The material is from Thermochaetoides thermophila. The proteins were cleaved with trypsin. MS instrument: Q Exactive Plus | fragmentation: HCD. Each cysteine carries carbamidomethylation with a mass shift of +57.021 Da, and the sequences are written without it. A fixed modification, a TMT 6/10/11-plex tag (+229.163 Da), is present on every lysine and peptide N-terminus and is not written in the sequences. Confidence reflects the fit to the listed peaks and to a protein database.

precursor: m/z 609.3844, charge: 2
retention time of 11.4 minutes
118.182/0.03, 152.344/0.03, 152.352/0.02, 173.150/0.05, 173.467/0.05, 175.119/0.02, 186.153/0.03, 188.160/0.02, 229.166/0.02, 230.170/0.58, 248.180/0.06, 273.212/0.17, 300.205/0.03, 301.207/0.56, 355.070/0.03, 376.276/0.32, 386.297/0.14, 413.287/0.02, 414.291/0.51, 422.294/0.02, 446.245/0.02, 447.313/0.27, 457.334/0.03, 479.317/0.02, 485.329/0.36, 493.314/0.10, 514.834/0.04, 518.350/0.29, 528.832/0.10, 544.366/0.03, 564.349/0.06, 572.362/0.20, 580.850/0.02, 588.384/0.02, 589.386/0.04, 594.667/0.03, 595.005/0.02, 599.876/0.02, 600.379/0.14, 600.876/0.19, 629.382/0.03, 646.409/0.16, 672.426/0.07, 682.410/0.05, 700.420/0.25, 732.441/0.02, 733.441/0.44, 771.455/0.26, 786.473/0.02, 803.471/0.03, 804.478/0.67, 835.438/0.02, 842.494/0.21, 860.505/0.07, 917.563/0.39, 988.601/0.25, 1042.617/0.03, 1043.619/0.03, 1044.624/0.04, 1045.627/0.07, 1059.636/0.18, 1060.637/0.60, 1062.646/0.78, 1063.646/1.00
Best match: AIASQAAK (very strong, 99%)
Bonds covered: 7 of 7; From protein: Putative 60S ribosomal protein (CTHT_0070250, G0SHJ6); Species: Chaetomium thermophilum
Fragment assignments:
mz,ion
230.170,tag ion
273.212,a1
301.207,b1
376.276,y1
386.297,a2
414.291,b2
447.313,y2
457.334,a3
485.329,b3
518.350,y3
544.366,a4
572.362,b4
600.379,p-H2O^2
600.876,p-NH3^2
629.382,y4-NH3
646.409,y4
672.426,a5
682.410,b5-H2O
700.420,b5
733.441,y5
771.455,b6
786.473,y6-H2O
804.478,y6
842.494,b7
917.563,y7